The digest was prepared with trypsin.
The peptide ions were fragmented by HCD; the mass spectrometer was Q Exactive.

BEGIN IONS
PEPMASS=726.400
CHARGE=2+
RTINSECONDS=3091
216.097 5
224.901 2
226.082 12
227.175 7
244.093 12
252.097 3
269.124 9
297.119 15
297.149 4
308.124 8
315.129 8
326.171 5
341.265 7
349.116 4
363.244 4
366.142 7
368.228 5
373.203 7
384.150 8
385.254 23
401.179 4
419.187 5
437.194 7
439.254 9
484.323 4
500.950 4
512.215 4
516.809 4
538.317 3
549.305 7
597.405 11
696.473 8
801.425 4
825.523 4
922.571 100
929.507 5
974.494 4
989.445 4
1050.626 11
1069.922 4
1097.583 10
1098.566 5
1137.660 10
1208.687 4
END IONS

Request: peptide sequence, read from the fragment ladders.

For precursor m/z 726.400 and charge 2+: neutral mass 1450.785 Da.

The y-ion series, read from the C-terminus, with a start of 19.018 (water plus a proton):
y(n) 385.254: +366.236 = unidentified residues
y(n) 484.323: +99.069 = V
y(n) 597.405: +113.082 = L/I
y(n) 696.473: +99.068 = V
y(n) 825.523: +129.050 = E
y(n) 922.571: +97.048 = P
y(n) 1050.626: +128.055 = Q
y(n) 1137.660: +87.034 = S
y(n) 1208.687: +71.027 = A
Last y -> MH+ (whole peptide): 243.11 = a gap that could be D + K, or G + W

b series | from N-terminus | start H+ (1.007):
b2 244.093: +243.086 = a gap that could be D + Q, or E + N, or G + W
b3 315.129: +71.036 = A

What the steps support is [243.086]ASQPEVLV[366.236]; they leave the rest open. Mass does not tell L from I, so L stands for either.

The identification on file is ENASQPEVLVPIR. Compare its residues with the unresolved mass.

EN accounts for the 243.086 gap (calc. 243.086).
PIR accounts for the 366.236 gap (calc. 366.238).
Calculated mass 1450.778 Da; observed 1450.785 Da.

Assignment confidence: 99%
Identified fragments:
  216.097 a2
  226.082 b2-H2O
  244.093 b2
  297.119 b3-H2O
  315.129 b3
  326.171 int PEV
  368.228 y3-NH3
  384.150 b4-H2O
  385.254 y3
  401.179 int NASQ
  439.254 int PEVL
  484.323 y4
  512.215 b5-H2O
  516.809 y9-H2O(2+)
  597.405 y5
  696.473 y6
  825.523 y7
  922.571 y8
  1050.626 y9
  1137.660 y10
  1208.687 y11